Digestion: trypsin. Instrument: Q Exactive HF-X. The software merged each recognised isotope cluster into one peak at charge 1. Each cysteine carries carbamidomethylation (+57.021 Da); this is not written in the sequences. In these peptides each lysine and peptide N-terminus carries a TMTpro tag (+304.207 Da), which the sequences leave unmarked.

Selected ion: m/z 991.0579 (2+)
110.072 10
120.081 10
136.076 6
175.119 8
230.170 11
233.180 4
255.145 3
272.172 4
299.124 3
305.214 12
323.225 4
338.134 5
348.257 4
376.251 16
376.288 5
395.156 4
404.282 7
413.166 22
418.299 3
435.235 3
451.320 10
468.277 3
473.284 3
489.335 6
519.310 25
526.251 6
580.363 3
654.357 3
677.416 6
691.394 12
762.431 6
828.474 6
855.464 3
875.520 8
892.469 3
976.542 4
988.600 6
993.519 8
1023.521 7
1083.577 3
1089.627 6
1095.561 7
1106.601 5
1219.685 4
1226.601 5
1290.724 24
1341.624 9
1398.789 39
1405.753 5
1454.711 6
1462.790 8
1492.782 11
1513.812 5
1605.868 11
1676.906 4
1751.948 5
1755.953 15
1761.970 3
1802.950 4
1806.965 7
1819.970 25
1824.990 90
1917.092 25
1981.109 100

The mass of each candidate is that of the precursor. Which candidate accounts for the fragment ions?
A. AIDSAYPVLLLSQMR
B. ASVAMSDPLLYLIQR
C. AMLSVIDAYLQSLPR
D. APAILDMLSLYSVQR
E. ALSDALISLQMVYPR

ALSDALISLQMVYPR (E). Compare the matched b and y ions: 10 for A, 4 for B, 5 for C, 4 for D and 16 for E.

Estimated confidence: 0.99
Peak assignments:
136.08  Imm-Y
175.12  y1
255.15  y2-NH3
272.17  y2
305.21  whole tag
348.26  a1
376.25  b1
435.24  y3
489.34  b2
691.39  b4
762.43  b5
875.52  b6
988.60  b7
993.52  y8
1106.60  y9
1219.69  y10
1290.72  y11
1405.75  y12
1492.78  y13
1605.87  y14
1981.11  precursor